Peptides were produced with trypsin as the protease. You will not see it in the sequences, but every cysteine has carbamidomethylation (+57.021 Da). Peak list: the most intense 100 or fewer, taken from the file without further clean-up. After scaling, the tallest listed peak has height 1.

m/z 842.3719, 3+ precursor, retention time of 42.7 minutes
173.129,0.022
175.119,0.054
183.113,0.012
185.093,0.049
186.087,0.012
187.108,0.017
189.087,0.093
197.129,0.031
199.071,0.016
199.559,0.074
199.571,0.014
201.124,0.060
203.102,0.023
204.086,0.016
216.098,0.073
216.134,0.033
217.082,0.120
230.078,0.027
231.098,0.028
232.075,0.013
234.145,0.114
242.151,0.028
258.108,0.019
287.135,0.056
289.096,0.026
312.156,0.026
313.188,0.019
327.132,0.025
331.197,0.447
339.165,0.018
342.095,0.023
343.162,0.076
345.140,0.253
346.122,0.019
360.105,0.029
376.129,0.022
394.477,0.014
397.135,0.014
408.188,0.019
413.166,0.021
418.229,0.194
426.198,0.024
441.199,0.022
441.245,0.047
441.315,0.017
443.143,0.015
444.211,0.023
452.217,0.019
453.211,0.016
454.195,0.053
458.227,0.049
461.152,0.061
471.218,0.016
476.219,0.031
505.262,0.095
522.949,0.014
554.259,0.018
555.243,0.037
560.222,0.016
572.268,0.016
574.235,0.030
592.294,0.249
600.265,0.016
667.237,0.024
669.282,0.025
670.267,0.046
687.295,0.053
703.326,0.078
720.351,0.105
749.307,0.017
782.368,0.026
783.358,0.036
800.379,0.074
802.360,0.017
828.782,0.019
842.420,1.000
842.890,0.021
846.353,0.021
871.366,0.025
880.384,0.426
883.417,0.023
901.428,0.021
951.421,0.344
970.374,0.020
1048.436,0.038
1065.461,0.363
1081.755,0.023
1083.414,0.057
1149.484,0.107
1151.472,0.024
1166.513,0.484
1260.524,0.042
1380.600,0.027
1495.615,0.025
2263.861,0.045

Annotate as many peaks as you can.
234.15 is y2 +SK; 331.20 is y3 +P; 418.23 is y4 +S; 505.26 is y5 +S; 592.29 is y6 +S; 720.35 is y7 +Q; 880.38 is y8 +C; 951.42 is y9 +A; 1065.46 is y10 +N; 1166.51 is y11 +T; 1380.60 is y13 +DV; 217.08 is b2 +SE; 345.14 is b3 +Q; 458.23 is b4 +L; 572.27 is b5 +N; 687.30 is b6 +D; 800.38 is b7 +L; 901.43 is b8 +T; 1260.52 is b11 +EDD; 216.13 is y2-H2O; 313.19 is y3-H2O; 703.33 is y7-NH3; 1048.44 is y10-NH3; 1149.48 is y11-NH3; 199.07 is b2-H2O; 327.13 is b3-H2O; 441.20 is b4-NH3; 554.26 is b5-H2O; 555.24 is b5-NH3; 669.28 is b6-H2O; 670.27 is b6-NH3; 782.37 is b7-H2O; 783.36 is b7-NH3; 883.42 is b8-H2O; 189.09 is a2; 173.13 is internal VT-CO; 183.11 is internal VT-H2O; 185.09 is internal SP; 186.09 is internal NA; 201.12 is internal VT; 203.10 is internal TE-CO; 216.10 is internal TN; 230.08 is internal ND; 231.10 is internal TE; 232.08 is internal AC; 242.15 is internal QL; 258.11 is internal EQ; 287.14 is internal TNA; 289.10 is internal CQ; 342.10 is internal EDD-H2O; 343.16 is internal LND; 346.12 is internal TED; 360.11 is internal EDD; 376.13 is internal CQS; 444.21 is internal NDLT; 461.15 is internal TEDD; 471.22 is internal QLND

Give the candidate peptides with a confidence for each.
SEQLNDLTEDDVTNACQSSSPSK (confident)